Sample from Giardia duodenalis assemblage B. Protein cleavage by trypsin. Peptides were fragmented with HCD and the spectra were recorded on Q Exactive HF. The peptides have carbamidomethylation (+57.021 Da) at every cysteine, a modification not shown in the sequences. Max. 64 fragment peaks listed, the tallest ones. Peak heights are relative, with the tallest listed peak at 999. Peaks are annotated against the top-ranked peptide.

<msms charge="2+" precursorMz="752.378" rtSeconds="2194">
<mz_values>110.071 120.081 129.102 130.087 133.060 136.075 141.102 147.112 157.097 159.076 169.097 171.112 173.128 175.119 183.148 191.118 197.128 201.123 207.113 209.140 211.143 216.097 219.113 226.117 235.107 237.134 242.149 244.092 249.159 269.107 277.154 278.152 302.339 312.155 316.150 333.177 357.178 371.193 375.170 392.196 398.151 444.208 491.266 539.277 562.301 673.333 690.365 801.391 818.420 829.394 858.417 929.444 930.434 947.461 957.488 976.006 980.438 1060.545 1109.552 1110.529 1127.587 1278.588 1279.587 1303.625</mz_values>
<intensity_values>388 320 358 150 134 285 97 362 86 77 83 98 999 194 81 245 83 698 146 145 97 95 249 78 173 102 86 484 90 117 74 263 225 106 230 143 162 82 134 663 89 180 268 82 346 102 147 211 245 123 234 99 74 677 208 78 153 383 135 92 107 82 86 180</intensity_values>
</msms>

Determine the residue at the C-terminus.
K = lysine.

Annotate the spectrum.
129.10 (y(1)-H2O); 130.09 (y(1)-NH3); 147.11 (y(1)); 171.11 (int(AV)); 173.13 (a(2)); 201.12 (b(2)); 216.10 (int(DQ-CO)); 242.15 (int(QL)); 244.09 (int(DQ)); 278.15 (y(2)); 316.15 (b(3)); 357.18 (int(LDQ)); 371.19 (int(QLE)); 375.17 (y(3)-NH3); 392.20 (y(3)); 444.21 (b(4)); 491.27 (y(4)); 539.28 (b(5)-H2O); 562.30 (y(5)); 673.33 (y(6)-NH3); 690.37 (y(6)); 801.39 (y(7)-NH3); 818.42 (y(7)); 929.44 (y(8)-H2O); 930.43 (y(8)-NH3); 947.46 (y(8)); 1060.55 (y(9)); 1303.63 (y(11))

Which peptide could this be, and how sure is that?
#1 SLDQLEQQAVNMK - 99%

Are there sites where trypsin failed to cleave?
No missed cleavages.